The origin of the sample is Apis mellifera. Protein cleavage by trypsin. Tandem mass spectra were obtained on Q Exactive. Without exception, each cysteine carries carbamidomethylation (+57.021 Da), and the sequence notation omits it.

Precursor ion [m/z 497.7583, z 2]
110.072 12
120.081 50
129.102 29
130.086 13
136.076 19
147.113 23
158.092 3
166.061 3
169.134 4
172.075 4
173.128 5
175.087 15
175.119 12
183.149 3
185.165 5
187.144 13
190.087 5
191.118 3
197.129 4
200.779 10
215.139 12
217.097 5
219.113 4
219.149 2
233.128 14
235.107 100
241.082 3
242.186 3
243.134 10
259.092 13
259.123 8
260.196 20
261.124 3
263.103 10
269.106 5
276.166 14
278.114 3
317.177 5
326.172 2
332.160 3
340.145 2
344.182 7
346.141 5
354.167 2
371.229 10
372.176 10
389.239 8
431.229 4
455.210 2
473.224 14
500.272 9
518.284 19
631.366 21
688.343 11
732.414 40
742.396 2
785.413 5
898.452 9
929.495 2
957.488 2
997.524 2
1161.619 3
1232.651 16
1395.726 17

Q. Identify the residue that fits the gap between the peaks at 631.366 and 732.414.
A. The match is threonine (T): gap 101.048, residue mass 101.048.

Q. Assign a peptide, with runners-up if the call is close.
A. DFTLEELK (confident)

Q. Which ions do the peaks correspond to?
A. 147.11 -> y1 +K; 260.20 -> y2 +L; 389.24 -> y3 +E; 518.28 -> y4 +E; 631.37 -> y5 +L; 732.41 -> y6 +T; 263.10 -> b2 +DF; 129.10 -> y1-H2O; 130.09 -> y1-NH3; 242.19 -> y2-H2O; 371.23 -> y3-H2O; 500.27 -> y4-H2O; 346.14 -> b3-H2O; 235.11 -> a2; 187.14 -> internal-TL-CO; 197.13 -> internal-TL-H2O; 215.14 -> internal-TL; 241.08 -> internal-EE-H2O; 243.13 -> internal-LE; 259.09 -> internal-EE; 326.17 -> internal-TLE-H2O; 344.18 -> internal-TLE; 354.17 -> internal-LEE-H2O; 372.18 -> internal-LEE; 473.22 -> internal-TLEE; 120.08 -> imm F

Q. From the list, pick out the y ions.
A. y1, y2, y3, y4, y5 and y6.

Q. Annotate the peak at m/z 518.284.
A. Ion y4 is the peak at m/z 518.284: the last 4 residues (EELK), charge 1+.

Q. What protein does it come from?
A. Membrane-associated progesterone receptor component 1 (413164, A0A7M7R8M4), residues 73 to 80.

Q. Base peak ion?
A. The ion a2 gives the peak at m/z 235.107; it corresponds to the first 2 residues (DF), charge 1+, minus CO.